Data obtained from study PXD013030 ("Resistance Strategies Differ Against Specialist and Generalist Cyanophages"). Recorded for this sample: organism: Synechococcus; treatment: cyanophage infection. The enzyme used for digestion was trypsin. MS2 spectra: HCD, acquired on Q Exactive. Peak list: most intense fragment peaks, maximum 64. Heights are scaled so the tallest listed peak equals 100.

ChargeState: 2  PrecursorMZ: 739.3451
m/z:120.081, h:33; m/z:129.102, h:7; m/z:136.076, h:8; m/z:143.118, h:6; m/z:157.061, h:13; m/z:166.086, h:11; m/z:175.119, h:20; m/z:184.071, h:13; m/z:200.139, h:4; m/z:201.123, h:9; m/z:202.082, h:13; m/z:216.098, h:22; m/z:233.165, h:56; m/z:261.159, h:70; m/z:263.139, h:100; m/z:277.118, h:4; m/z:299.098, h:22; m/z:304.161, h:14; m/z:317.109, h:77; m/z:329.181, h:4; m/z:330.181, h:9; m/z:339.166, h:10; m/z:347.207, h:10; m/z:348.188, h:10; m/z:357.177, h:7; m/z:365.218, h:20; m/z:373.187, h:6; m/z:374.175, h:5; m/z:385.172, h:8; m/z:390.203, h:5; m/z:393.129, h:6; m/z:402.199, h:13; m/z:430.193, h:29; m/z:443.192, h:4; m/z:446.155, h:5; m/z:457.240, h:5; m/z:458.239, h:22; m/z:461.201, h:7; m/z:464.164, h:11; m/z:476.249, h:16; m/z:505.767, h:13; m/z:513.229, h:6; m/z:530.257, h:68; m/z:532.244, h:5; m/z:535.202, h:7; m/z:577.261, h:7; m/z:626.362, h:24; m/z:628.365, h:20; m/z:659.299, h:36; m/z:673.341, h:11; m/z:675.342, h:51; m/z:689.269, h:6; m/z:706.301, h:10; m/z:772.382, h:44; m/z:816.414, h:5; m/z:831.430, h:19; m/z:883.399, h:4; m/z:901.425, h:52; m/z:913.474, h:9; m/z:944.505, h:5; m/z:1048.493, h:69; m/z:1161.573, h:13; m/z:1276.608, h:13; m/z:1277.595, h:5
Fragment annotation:
ion	m/z
y1	175.12
y2	304.16
y4	530.26
y5	659.30
y6	772.38
y7	901.43
y8	1048.49
y9	1161.57
y10	1276.61
b2	202.08
b3	317.11
b4	430.19
b5	577.26
b6	706.30
y4-NH3	513.23
b2-H2O	184.07
b3-H2O	299.10
a4	402.20
internal LF-CO	233.17
internal LF	261.16
internal FE	277.12
internal LFE	390.20
imm(F)	120.08
Leading candidate: [Carbamidomethyl]-GSDLFELEPEER (prob. 0.70)